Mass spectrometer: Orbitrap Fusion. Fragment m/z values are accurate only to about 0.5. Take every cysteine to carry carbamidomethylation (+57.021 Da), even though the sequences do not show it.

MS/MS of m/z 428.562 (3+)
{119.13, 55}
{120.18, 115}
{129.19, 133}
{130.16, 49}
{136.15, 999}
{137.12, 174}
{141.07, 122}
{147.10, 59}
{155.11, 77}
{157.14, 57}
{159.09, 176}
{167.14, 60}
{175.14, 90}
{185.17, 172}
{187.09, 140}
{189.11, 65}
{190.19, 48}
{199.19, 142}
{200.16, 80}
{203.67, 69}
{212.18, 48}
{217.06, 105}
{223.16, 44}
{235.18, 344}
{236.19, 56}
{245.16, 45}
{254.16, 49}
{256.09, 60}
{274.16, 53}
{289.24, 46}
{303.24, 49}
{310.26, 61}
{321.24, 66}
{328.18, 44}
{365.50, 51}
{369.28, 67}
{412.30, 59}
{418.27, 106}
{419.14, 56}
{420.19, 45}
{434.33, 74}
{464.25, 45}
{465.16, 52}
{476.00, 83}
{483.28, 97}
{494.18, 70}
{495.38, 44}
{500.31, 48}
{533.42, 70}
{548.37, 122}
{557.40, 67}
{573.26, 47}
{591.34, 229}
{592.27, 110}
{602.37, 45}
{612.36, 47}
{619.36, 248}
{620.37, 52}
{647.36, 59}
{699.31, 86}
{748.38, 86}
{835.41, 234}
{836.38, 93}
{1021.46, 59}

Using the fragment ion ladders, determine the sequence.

Given a precursor m/z of 428.562 and a charge of 3+, the neutral mass equals 1282.664 Da.

The y ions, taken from the C-terminus, build up from water plus a proton (19.018):
y? 155.11: +136.09 = a gap, left open
y? 321.24: +166.13 = a gap, left open
y? 434.33: +113.09 = L/I
y? 548.37: +114.04 = N
y? 619.36: +70.99 = A
y? 748.38: +129.02 = E
y? 835.41: +87.03 = S
y? 1021.46: +186.05 = possibly W, or A + D, or E + G, or S + V
MH+ - last y ion: 262.21 = possibly D + F, or D + M(+15.99), or M + M, or V + Y

The steps fix {262.21}{186.05}SEANL{166.13}{136.09}, where a mass stands for residues that they leave open. Each L may be isoleucine.

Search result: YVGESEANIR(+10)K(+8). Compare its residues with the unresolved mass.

YV accounts for the 262.21 gap (calc. 262.132).
GE accounts for the 186.05 gap (calc. 186.064).
R(+10) accounts for the 166.13 gap (calc. 166.109).
K(+8) accounts for the 136.09 gap (calc. 136.109).
Whole peptide: calculated 1282.664 Da, measured 1282.664.

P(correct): 99%
Fragment matches: y1 (155.11); y2 (321.24); y3 (434.33); y4 (548.37); y5 (619.36); y5++ (310.26); y6 (748.38); y7 (835.41); y7++ (418.27); y9 (1021.46); y5-NH3 (602.37); b2-H2O (245.16); a2 (235.18); imm Y (136.15); y5 iso1 (620.37); y7 iso1 (836.38)